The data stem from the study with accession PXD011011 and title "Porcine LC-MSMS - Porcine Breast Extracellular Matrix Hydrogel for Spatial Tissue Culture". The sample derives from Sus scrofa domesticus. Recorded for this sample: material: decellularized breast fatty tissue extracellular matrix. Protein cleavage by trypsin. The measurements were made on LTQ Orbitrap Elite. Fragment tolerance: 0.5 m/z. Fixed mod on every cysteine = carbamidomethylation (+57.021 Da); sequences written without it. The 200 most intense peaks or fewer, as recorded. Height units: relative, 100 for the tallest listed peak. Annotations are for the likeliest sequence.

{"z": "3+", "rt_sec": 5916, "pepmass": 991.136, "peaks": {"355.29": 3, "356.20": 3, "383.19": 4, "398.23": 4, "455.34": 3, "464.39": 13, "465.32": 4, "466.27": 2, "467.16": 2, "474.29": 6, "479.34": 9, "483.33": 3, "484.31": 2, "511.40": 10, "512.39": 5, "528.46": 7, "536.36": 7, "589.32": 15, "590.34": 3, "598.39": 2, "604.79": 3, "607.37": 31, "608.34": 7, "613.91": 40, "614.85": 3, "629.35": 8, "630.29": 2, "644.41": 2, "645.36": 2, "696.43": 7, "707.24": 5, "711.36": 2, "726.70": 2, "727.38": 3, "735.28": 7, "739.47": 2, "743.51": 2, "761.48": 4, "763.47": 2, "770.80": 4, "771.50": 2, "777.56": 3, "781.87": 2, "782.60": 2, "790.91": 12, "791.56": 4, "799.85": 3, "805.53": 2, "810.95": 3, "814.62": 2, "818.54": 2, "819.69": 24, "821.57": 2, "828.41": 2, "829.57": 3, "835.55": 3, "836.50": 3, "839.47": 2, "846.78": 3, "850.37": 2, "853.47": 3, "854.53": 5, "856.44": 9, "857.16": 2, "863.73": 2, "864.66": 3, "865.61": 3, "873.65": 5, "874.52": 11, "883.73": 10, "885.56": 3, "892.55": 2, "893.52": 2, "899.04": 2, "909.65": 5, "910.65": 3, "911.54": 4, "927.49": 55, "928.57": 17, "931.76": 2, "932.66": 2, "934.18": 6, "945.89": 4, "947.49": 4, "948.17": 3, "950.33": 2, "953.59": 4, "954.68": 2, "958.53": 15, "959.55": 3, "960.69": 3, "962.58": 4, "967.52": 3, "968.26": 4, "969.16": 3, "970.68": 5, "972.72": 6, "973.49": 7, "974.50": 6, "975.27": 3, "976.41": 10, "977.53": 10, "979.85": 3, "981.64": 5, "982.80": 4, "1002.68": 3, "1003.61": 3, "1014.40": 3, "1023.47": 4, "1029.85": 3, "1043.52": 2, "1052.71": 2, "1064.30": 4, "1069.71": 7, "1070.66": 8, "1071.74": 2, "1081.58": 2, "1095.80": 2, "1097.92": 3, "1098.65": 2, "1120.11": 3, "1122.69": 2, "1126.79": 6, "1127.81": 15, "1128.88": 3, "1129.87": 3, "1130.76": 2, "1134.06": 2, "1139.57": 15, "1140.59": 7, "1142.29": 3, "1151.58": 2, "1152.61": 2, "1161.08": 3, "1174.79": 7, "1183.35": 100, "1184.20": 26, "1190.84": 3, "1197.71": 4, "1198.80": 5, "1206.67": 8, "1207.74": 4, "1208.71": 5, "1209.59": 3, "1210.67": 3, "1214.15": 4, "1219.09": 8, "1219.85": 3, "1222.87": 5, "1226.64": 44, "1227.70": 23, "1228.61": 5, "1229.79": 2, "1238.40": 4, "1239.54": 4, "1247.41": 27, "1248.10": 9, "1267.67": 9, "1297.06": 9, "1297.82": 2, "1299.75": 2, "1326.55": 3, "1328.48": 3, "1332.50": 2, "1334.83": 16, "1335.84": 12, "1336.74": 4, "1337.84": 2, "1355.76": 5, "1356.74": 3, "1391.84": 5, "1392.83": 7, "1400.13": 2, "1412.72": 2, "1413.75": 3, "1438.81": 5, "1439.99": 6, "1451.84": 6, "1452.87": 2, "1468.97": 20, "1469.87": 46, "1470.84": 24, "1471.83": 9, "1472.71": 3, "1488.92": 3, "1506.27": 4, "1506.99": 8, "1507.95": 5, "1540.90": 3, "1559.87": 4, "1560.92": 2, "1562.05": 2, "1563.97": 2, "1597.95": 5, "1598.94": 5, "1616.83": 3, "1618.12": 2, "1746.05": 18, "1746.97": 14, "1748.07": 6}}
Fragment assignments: {"464.39": "y10++", "479.34": "b6", "511.40": "y6-NH3", "536.36": "b7", "589.32": "b8-H2O", "590.34": "b8-H2O M+1", "607.37": "b8", "608.34": "b8 M+1", "613.91": "y13++", "629.35": "y7", "630.29": "y7 M+1", "790.91": "y17++", "819.69": "y18++", "856.44": "b11-H2O", "874.52": "b11", "883.73": "y19++", "927.49": "y10", "928.57": "y10 M+1", "958.53": "b22++", "1070.66": "b24-H2O++", "1183.35": "y25++", "1206.67": "b14", "1207.74": "b14 M+1", "1226.64": "y13", "1227.70": "y13 M+1", "1247.41": "y27++", "1297.06": "y28++", "1334.83": "b15", "1335.84": "b15 M+1", "1355.76": "y14", "1356.74": "y14 M+1", "1412.72": "y15", "1559.87": "b18", "1560.92": "b18 M+1", "1616.83": "b19"}
Peptide call: GPPGAVGAP[Oxidation]GPQGFQGPAGEP[Oxidation]GEP[Oxidation]GQTGPAGAR (doubtful, 35%)